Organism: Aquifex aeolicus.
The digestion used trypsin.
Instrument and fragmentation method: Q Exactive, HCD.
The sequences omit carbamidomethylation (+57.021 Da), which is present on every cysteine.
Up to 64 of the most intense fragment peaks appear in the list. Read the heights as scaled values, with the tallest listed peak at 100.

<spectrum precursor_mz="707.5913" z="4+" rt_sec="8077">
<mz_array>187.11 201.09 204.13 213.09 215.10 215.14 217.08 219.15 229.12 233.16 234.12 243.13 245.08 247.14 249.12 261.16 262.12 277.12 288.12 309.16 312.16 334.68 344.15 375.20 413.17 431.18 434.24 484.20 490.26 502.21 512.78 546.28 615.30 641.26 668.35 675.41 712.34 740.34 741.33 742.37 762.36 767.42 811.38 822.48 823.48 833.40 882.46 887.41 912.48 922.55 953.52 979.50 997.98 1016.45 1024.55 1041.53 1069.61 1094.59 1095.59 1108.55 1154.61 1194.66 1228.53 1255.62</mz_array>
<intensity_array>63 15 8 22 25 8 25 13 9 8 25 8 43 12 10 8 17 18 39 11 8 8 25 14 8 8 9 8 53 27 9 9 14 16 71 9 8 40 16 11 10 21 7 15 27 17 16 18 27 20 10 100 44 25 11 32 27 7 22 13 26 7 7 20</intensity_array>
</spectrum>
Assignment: DVSEAIFAPPNCTAVFEPDVPHMGVK - 0.98
Error: +0.1 ppm; Explained intensity: 56%; Source protein: Myo-inositol-1-phosphate synthase GAPDH-like domain-containing protein (aq_1763, O67641); Protein's organism: Aquifex aeolicus; Observed mass: 2826.336 Da; Residues whose order the peaks leave open: D1-V2, S3-E4, P9-V15, P21-H22, M23-K26
Annotation: 187.11: a2, 201.09: internal EA, 213.09: internal PD, 215.10: b2, 217.08: internal SE, 219.15: internal VF-CO, 233.16: internal IF-CO, 247.14: internal VF, 249.12: internal FE-CO, 261.16: internal IF, 277.12: internal FE, 288.12: internal SEA, 309.16: internal PPN, 312.16: internal PDV, 334.68: y6++, 413.17: b4-H2O, 431.18: b4, 434.24: y4, 484.20: b5-H2O, 490.26: y9++, 502.21: b5, 615.30: b6, 668.35: y6, 762.36: b7, 767.42: y7, 833.40: b8, 882.46: y8, 979.50: y9, 997.98: y18++, 1108.55: y10, 1255.62: y11